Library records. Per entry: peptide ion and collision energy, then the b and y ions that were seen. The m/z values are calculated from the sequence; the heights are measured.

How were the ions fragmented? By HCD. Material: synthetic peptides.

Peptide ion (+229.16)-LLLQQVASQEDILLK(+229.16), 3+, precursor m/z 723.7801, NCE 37
343.254 [14.0] b1
376.276 [100.0] y1
456.338 [21.0] b2
489.360 [70.0] y2
569.422 [36.0] b3
602.444 [51.0] y3
697.481 [37.0] b4
715.528 [15.0] y4
825.540 [57.0] b5
830.555 [21.0] y5
924.608 [32.0] b6
959.597 [13.0] y6
995.645 [28.0] b7
1082.677 [9.0] b8
1174.688 [8.0] y8
1454.805 [7.0] b11

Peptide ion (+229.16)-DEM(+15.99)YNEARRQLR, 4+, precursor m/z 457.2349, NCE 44
175.119 [39.0] y1
267.172 [25.0] y6(3+)
286.685 [7.0] y4(2+)
288.203 [9.0] y2
310.186 [1.0] y7(3+)
345.197 [82.0] b1
348.200 [3.0] y8(3+)
400.254 [7.0] y6(2+)
402.555 [6.0] y9(3+)
416.262 [14.0] y3
464.775 [2.0] y7(2+)
474.240 [100.0] b2
521.797 [10.0] y8(2+)
551.273 [1.0] b11(3+)
603.329 [4.0] y9(2+)
621.275 [5.0] b3

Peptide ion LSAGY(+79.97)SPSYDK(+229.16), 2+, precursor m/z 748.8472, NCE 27
201.123 [5.0] b2
329.182 [5.0] b4
376.276 [17.0] y1
419.729 [7.0] y5(2+)
463.245 [9.0] y6(2+)
491.303 [25.0] y2
572.212 [27.0] b5
584.760 [3.0] y7(2+)
613.271 [12.0] y8(2+)
648.789 [58.0] y9(2+)
654.366 [13.0] y3
659.244 [16.0] b6
692.305 [18.0] y10(2+)
741.398 [12.0] y4
838.451 [100.0] y5
925.483 [54.0] y6
1006.392 [3.0] b9
1168.512 [7.0] y7
1225.534 [11.0] y8
1296.571 [3.0] y9

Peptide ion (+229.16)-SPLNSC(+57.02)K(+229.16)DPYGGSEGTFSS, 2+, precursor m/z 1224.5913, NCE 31
317.202 [37.2] b1
527.339 [10.5] b3
627.262 [2.3] y6
641.382 [14.0] b4
714.294 [2.3] y7
728.414 [8.1] b5
729.395 [3.5] b9(2+)
771.316 [3.5] y8
810.926 [23.3] b10(2+)
828.337 [5.8] y9
839.437 [12.8] b11(2+)
867.948 [14.0] b12(2+)
888.445 [5.8] b6
911.464 [14.0] b13(2+)
975.985 [45.3] b14(2+)
1004.496 [19.8] b15(2+)
1055.020 [40.7] b16(2+)
1066.494 [10.5] y18(2+)
1088.453 [53.5] y11
1128.554 [36.1] b17(2+)
1172.070 [30.2] b18(2+)
1245.703 [9.3] b7
1360.729 [100.0] b8
1560.738 [2.3] y13
1620.846 [5.8] b10
1677.867 [3.5] b11
1720.769 [4.7] y14
1807.801 [2.3] y15

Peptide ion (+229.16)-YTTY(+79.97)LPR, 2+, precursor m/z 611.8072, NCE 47
175.119 [100.0] y1
272.172 [100.0] y2
385.256 [17.0] y3
393.234 [61.0] b1
494.281 [51.0] b2
595.329 [84.0] b3
628.285 [8.0] y4
729.333 [11.0] y5
830.381 [13.0] y6
838.359 [15.0] b4

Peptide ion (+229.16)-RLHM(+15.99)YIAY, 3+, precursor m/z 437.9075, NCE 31
182.081 [59.0] y1
253.118 [12.0] y2
318.711 [15.0] b3(2+)
386.271 [2.0] b1
392.228 [47.0] b4(2+)
473.760 [100.0] b5(2+)
530.302 [52.0] b6(2+)
565.821 [21.0] b7(2+)
636.414 [3.0] b3
783.450 [2.0] b4
946.513 [4.0] b5